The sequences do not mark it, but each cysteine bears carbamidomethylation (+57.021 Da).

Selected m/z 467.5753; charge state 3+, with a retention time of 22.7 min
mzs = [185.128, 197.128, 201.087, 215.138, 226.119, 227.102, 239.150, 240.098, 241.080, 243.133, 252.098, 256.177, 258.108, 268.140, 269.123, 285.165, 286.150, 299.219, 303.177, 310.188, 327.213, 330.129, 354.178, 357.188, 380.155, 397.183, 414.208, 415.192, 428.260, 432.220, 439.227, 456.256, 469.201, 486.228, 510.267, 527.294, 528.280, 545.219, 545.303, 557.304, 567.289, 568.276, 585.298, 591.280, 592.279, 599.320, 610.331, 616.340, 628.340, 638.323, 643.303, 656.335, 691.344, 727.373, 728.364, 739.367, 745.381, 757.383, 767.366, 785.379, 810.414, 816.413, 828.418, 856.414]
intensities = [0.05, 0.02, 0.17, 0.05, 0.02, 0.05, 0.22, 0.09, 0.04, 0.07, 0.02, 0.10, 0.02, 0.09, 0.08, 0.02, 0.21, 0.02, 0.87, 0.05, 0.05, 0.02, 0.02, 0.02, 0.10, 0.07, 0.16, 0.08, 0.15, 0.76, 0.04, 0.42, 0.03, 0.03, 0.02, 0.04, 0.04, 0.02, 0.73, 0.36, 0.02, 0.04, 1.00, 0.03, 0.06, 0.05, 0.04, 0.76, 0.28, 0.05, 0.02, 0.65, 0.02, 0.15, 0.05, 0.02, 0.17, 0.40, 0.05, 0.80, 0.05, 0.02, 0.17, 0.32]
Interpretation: VRAEEAEALEQR
Posterior probability: 99%
Chemical formula: C57H97N19O22; Calculated monoisotopic mass: 1399.7056 Da; Precursor error: -1.1 ppm; Explained intensity: 92%; Bonds covered: 9 of 11; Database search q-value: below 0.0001; Protein's organism: Leishmania mexicana
Fragment matches:
ion	m/z
y2	303.18
y3	432.22
y4	545.30
y5	616.34
y6	745.38
y7	816.41
b2	256.18
b3	327.21
b4	456.26
b5	585.30
b6	656.34
b7	785.38
b8	856.41
y2-H2O	285.17
y2-NH3	286.15
y3-H2O	414.21
y3-NH3	415.19
y4-H2O	527.29
y4-NH3	528.28
y5-NH3	599.32
y6-H2O	727.37
b2-NH3	239.15
b3-NH3	310.19
b4-NH3	439.23
b5-H2O	567.29
b5-NH3	568.28
b6-H2O	638.32
b7-H2O	767.37
a3	299.22
a4	428.26
a5	557.30
a6	628.34
a7	757.38
a8	828.42
int AL	185.13
int AE	201.09
int LE-CO	215.14
int EQ-H2O	240.10
int LE	243.13
int EQ	258.11
int AEE	330.13
int RAE	357.19
int RAEE	486.23

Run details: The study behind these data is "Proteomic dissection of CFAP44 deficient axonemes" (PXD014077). The sample derives from Leishmania mexicana MHOM/GT/2001/U1103. Experimental condition: strain: MHOM/GT/2001/U1103 Cas9 T7; material: flagellar skeletons (axonemes) of promastigotes; genotype: parental (Cas9 T7); extract: detergent- and salt-insoluble flagellar skeleton fraction. Peptides were produced with trypsin as the protease. MS2 spectra: HCD, acquired on Q Exactive.